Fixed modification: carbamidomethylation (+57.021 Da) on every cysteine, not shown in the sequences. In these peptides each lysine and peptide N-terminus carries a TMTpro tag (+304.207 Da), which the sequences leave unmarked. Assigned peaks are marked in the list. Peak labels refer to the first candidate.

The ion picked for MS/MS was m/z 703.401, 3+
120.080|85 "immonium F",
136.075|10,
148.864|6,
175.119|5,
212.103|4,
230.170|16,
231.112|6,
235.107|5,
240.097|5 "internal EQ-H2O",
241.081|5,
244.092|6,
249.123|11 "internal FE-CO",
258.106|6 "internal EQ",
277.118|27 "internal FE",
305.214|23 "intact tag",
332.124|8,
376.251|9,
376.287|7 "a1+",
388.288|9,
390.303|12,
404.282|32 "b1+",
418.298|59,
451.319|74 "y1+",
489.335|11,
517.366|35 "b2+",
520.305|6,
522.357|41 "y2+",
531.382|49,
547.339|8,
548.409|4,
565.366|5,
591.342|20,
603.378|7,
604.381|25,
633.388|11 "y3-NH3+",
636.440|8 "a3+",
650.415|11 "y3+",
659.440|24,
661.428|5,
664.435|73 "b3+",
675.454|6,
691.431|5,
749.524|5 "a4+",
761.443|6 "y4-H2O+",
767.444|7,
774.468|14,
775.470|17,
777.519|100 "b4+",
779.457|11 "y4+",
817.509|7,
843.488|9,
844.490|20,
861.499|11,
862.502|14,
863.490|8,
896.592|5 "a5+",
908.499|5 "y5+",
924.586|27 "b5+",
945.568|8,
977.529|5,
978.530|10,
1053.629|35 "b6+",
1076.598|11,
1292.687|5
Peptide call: VLFLFEFEEQAK
Certainty: confident, 99%
Modifications: only the fixed ones; Calculated monoisotopic mass: 2107.1851 Da; Explained intensity: 57%; Cleavages seen: 11 of 11; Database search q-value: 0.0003; Taxon: Mus musculus; Order not shown by the fragments: none

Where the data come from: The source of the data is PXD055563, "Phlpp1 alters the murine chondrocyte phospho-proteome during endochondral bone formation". This sample is of Mus musculus origin. Experimental condition: material: chondrocytes; extract: total protein (unenriched); fraction: 06. Peptides were produced with trypsin as the protease. The measurements were made on Orbitrap Fusion Lumos.